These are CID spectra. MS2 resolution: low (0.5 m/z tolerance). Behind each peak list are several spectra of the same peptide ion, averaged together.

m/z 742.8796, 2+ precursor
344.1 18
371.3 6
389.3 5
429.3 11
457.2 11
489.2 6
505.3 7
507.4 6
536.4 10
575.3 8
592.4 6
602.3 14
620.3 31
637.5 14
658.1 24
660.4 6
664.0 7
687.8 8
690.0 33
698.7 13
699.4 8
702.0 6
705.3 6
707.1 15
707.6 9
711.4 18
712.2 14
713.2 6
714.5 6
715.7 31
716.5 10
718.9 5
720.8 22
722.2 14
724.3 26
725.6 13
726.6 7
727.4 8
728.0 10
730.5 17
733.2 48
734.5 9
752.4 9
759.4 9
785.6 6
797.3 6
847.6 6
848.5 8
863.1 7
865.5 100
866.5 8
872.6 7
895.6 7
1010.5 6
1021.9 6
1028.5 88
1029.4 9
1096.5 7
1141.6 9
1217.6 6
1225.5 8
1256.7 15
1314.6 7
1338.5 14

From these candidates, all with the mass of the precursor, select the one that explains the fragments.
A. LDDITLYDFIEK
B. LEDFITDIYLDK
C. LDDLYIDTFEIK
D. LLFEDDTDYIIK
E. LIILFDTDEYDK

It's C: LDDLYIDTFEIK. Per candidate, the matched b and y ions number 9 for A, 3 for B, 16 for C, 5 for D and 2 for E.

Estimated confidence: 99%
Fragment annotation: b3 = 344.1, y3-H2O = 371.3, y3 = 389.3, a4 = 429.3, b4 = 457.2, y4 = 536.4, a5 = 592.4, b5-H2O = 602.3, b5 = 620.3, y5 = 637.5, a6 = 705.3, y6 = 752.4, y7 = 865.5, y7 M+1 = 866.5, y8-H2O = 1010.5, y8 = 1028.5, y8 M+1 = 1029.4, b9 = 1096.5, y9 = 1141.6, b10 = 1225.5, y10 = 1256.7, b11 = 1338.5